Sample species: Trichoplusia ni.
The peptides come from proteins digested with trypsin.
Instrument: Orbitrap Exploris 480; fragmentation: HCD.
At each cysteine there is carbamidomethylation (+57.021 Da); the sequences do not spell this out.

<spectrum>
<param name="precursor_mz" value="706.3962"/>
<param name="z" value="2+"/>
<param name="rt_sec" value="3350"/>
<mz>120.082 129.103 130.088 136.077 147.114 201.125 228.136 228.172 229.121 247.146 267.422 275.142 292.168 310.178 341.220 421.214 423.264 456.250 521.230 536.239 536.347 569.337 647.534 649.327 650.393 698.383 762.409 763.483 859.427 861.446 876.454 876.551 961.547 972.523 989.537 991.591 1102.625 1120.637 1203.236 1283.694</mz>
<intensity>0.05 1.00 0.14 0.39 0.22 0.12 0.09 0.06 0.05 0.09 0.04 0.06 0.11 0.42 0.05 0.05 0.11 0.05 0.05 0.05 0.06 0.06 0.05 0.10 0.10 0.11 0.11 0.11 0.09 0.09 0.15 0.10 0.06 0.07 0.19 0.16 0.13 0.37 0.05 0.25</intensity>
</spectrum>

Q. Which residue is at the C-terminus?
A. Residue: lysine (K).

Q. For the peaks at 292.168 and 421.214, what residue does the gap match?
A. Gap of 129.046 observed, consistent with residue mass 129.043 for glutamate (E).

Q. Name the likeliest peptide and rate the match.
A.
- KYEDLLNLLYK (confident, 99%)

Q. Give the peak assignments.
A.
y1+ +K: 147.114
y2+ +Y: 310.178
y3+ +L: 423.264
y4+ +L: 536.347
y5+ +N: 650.393
y6+ +L: 763.483
y8+ +DL: 991.591
y9+ +E: 1120.637
y10+ +Y: 1283.694
b2+ +KY: 292.168
b3+ +E: 421.214
b4+ +D: 536.239
b5+ +L: 649.327
b6+ +L: 762.409
b7+ +N: 876.454
b8+ +L: 989.537
b9+ +L: 1102.625
y1-H2O+: 129.103
y1-NH3+: 130.088
b2-NH3+: 275.142
b7-NH3+: 859.427
a8+: 961.547
int. DL-CO: 201.125
int. LN: 228.136
int. DL: 229.121
int. LLN: 341.220
int. DLLN: 456.250
int. YEDL: 521.230
imm Y: 136.077

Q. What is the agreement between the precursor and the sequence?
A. The m/z calculates to 706.3952, so the error is +1.4 ppm.

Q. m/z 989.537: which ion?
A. The peak at m/z 989.537 belongs to b8+, i.e. the first 8 residues (KYEDLLNL), charge 1+.

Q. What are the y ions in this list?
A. y1, y2, y3, y4, y5, y6, y8, y9 and y10.